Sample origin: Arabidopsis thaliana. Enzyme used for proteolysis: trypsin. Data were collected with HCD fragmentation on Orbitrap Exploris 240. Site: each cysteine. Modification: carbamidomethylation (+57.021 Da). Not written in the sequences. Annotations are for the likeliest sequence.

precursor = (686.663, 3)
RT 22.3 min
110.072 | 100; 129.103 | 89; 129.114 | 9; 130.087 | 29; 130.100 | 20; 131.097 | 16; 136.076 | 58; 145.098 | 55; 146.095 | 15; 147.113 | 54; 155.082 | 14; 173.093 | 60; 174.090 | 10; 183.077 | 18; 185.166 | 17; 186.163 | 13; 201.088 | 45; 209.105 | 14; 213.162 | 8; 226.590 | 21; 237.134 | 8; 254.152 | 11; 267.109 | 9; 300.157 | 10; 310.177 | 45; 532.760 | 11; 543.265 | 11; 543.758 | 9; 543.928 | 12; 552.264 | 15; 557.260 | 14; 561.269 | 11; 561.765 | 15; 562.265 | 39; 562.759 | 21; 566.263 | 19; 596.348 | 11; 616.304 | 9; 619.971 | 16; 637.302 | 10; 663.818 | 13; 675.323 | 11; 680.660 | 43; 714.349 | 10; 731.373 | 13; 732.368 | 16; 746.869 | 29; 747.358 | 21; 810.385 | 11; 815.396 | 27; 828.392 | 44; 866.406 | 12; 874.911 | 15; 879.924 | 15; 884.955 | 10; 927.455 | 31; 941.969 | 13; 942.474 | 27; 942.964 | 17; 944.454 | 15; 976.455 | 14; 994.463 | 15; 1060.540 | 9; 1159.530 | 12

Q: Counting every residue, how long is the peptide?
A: 18 residues long.

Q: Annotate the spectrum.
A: 147.113 y(1), 310.177 y(2), 714.349 y(5), 828.392 y(6), 927.455 y(7), 532.760 y(8)++, 561.269 y(9)++, 746.869 y(13)++, 815.396 y(14)++, 879.924 y(15)++, 619.971 y(16)+++, 201.088 b(2), 300.157 b(3), 566.263 b(5), 637.302 b(6), 994.463 b(10), 810.385 b(15)++, 874.911 b(16)++, 129.103 y(1)-H2O, 130.087 y(1)-NH3, 552.264 y(9)-H2O++, 183.077 b(2)-H2O, 976.455 b(10)-H2O, 557.260 b(11)-H2O++, 663.818 b(13)-H2O++, 173.093 a(2), 680.660 precursor-H2O+++, 209.105 internal-HA, 237.134 internal-HV, 267.109 internal-EH, 110.072 imm H, 136.076 imm Y

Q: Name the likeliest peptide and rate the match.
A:
#1 EAVEHAQATGHVNFQEYK	confident